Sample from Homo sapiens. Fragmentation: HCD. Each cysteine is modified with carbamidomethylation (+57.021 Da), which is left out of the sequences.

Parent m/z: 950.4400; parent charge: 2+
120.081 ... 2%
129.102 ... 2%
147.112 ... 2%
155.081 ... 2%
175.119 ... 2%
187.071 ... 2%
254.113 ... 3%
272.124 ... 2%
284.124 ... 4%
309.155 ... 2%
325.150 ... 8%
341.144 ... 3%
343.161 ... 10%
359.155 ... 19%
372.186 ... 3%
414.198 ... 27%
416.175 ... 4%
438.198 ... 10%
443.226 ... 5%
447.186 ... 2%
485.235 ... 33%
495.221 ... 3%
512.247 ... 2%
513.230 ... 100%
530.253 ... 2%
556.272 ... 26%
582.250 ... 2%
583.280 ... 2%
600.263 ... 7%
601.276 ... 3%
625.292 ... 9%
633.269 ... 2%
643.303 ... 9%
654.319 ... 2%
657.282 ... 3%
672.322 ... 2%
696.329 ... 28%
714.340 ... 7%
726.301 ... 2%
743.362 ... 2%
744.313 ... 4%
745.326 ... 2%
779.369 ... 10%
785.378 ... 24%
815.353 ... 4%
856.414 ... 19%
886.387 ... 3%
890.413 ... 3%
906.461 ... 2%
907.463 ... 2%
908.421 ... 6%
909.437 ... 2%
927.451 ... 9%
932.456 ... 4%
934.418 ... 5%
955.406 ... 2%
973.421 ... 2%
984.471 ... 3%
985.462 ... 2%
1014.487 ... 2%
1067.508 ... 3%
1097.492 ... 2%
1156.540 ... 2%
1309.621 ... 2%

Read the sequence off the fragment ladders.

The precursor at m/z 950.4400 with charge 2+ has a neutral mass of 1898.865 Da.

Stepping through the y ions from the C-terminus, beginning from water plus a proton (19.018):
y(n) 359.155: +340.137 = residues not identified by this step
y(n) 416.175: +57.020 = G
y(n) 513.230: +97.055 = P
y(n) 600.263: +87.033 = S
y(n) 657.282: +57.019 = G
y(n) 744.313: +87.031 = S
y(n) 815.353: +71.040 = A
y(n) 886.387: +71.034 = A
y(n) 973.421: +87.034 = S
From the last y ion to the whole peptide (MH+): 926.45 = residues not identified by this step

b series, read from the N-terminus, starting from a proton (1.007):
b(n) 272.124: +271.117 = a mass that would fit D + R
b(n) 343.161: +71.037 = A
b(n) 414.198: +71.037 = A
b(n) 485.235: +71.037 = A
b(n) 556.272: +71.037 = A
b(n) 643.303: +87.031 = S
b(n) 714.340: +71.037 = A
b(n) 785.378: +71.038 = A
b(n) 856.414: +71.036 = A
b(n) 927.451: +71.037 = A
b(n) 1014.487: +87.036 = S

Putting the steps together: [gap 271.117]AAAASAAAASAASGSPG[gap 340.137]. This is not a full sequence.

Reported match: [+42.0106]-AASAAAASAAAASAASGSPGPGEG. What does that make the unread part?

[+42.0106]-AAS accounts for the 271.117 gap (calc. 271.117).
PGEG accounts for the 340.137 gap (calc. 340.138).
Its calculated mass is 1898.861 Da, and the precursor gives 1898.865.

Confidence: 0.99
What each peak is: 155.08 (internal PG); 187.07 (y2-18); 254.11 (b3-18); 272.12 (b3); 284.12 (internal PGE); 309.16 (internal PGPG); 325.15 (b4-18); 341.14 (y4-18); 343.16 (b4); 359.16 (y4); 414.20 (b5); 416.18 (y5); 438.20 (internal PGPGE); 485.24 (b6); 495.22 (y6-18); 513.23 (y6); 556.27 (b7); 582.25 (y7-18); 600.26 (y7); 625.29 (b8-18); 643.30 (b8); 657.28 (y8); 696.33 (b9-18); 714.34 (b9); 726.30 (y9-18); 744.31 (y9); 785.38 (b10); 815.35 (y10); 856.41 (b11); 886.39 (y11); 909.44 (b12-18); 927.45 (b12); 955.41 (y12-18); 973.42 (y12); 1014.49 (b13); 1067.51 (b14-18); 1097.49 (y14-18)